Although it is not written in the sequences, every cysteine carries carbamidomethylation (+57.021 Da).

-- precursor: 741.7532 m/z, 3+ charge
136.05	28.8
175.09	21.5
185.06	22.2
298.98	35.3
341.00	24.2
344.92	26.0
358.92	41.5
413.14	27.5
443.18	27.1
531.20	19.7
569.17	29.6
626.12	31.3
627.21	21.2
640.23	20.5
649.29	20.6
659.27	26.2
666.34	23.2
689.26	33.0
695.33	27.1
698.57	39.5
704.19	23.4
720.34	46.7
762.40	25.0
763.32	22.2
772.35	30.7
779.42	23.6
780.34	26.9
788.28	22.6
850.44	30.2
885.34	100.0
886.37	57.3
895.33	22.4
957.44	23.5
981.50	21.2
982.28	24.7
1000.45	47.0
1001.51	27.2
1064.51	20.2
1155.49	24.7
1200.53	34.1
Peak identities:
- 788.28: y7
- 885.34: y8
- 443.18: y8^2
- 659.27: y12^2
- 666.34: b6
- 850.44: b8
- 762.40: b7-NH3
- 779.42: y15^2 or b7
- 886.37: y8 iso1
Peptide matches:
  KPLITILAGSCLAPGDVQEIK 90%
Modified residues: only the fixed ones
Calculated mass: 2222.2344 Da
Error: +1.5 ppm
Share of listed intensity explained: 28%
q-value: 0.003
Source protein: Nitrogenase iron-molybdenum cofactor biosynthesis protein NifE (nifEN, Q9KJL7)
Protein positions: 646-666
Neutral mass: 2222.238 Da
Residues the ladder does not order: K1-I6, L7-A8, S10-A13, G15-K21

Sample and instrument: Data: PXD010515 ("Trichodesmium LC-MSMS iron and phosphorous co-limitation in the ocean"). The material is from Trichodesmium erythraeum IMS101. Conditions of this sample: strain: IMS101. The peptides come from proteins digested with trypsin. The peptides were measured on Orbitrap Fusion. Low-resolution MS/MS; allow 0.5 m/z on fragment masses.